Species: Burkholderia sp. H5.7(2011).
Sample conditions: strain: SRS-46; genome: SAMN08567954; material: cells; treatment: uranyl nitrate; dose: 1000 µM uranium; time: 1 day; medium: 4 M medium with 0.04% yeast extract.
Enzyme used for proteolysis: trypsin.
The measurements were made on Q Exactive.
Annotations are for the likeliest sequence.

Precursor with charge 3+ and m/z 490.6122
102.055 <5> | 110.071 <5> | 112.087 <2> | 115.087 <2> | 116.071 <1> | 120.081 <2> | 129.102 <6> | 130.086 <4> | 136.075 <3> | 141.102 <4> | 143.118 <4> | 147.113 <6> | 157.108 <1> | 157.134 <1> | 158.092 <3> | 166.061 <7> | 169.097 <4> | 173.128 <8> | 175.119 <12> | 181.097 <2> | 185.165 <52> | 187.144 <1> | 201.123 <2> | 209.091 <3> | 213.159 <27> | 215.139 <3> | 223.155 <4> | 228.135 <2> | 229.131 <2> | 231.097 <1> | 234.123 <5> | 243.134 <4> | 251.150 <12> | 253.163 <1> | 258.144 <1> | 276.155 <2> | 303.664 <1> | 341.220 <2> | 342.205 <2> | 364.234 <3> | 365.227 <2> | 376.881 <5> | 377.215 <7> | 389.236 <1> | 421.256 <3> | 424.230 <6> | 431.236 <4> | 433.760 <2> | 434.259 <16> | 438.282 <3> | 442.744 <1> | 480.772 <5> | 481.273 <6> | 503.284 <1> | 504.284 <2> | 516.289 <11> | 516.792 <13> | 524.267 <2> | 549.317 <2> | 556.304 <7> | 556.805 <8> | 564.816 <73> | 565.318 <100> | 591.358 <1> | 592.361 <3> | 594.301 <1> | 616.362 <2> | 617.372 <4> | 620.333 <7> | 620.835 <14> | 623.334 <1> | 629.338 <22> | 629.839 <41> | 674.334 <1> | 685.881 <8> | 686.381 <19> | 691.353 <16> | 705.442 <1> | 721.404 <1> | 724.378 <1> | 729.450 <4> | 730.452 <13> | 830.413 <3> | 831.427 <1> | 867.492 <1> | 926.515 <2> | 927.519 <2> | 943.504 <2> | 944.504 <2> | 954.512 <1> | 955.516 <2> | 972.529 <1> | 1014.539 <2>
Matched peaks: 102.06 is Imm-E, 112.09 is Imm-R-NH3, 136.08 is Imm-Y, 141.10 is PA-CO internal, 157.11 is y1-H2O, 158.09 is y1-NH3, 169.10 is PA internal, 175.12 is y1, 185.17 is a2, 213.16 is b2, 215.14 is LE-CO internal, 229.13 is y2-NH3, 243.13 is LE internal, 342.21 is b3, 376.88 is y11^3+, 377.22 is y11^3+ isotope, 424.23 is y8^2+, 431.24 is y5, 438.28 is PALR internal, 480.77 is y9^2+, 516.29 is y10^2+, 516.79 is y10^2+ isotope, 556.30 is y11-NH3^2+, 556.81 is y11-NH3^2+ isotope, 564.82 is y11^2+, 565.32 is y11^2+ isotope, 594.30 is y6, 620.33 is y12-H2O^2+, 629.34 is y12^2+, 685.88 is y13^2+, 691.35 is y7, 943.50 is y9-NH3, 944.50 is y9-NH3 isotope, 1014.54 is y10-NH3
Top candidate: VLEPALRPYGGAAR 0.99
Elemental formula: C66H108N20O18; Theoretical neutral mass: 1468.8150 Da; Mass error: -0.2 ppm; Explained intensity: 63%; Residues whose order the peaks leave open: G10-A13
Probable co-eluting peptide: IHIINLEK, charge 2, m/z 490.30; its peaks: 147.11 is y1, 251.15 is b2, 276.16 is y2, 364.23 is b3, 389.24 is y3, 503.28 is y4, 591.36 is b5, 616.36 is y5, 729.45 is y6